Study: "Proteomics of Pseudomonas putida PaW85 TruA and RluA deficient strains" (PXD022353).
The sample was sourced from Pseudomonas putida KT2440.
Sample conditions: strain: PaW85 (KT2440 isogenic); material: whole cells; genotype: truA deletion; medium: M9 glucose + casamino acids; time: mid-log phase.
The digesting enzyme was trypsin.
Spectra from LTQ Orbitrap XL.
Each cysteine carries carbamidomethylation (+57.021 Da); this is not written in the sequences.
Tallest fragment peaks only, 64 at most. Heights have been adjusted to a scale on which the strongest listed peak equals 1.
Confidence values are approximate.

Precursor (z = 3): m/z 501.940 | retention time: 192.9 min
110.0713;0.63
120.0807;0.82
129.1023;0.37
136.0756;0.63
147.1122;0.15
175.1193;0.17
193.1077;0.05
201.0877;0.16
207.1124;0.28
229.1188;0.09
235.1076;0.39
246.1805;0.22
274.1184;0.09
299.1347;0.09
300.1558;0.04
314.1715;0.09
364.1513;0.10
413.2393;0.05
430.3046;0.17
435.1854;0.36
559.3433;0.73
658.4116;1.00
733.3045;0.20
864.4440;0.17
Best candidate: YAEAPSNIVEALVK - 0.99
Chemical formula: C68H110N16O22
Intensity explained: 73%
Backbone bonds with an ion: 9 of 13
Observed mass: 1502.798 Da
Peak identities:
129.1023 → y1-18
136.0756 → Y immonium
147.1122 → y1
201.0877 → internal AE
207.1124 → a2
229.1188 → internal VE
235.1076 → b2
246.1805 → y2
299.1347 → internal PSN
300.1558 → internal VEA
314.1715 → internal EAL
364.1513 → b3
413.2393 → internal IVEA
430.3046 → y4
435.1854 → b4
559.3433 → y5
658.4116 → y6
733.3045 → b7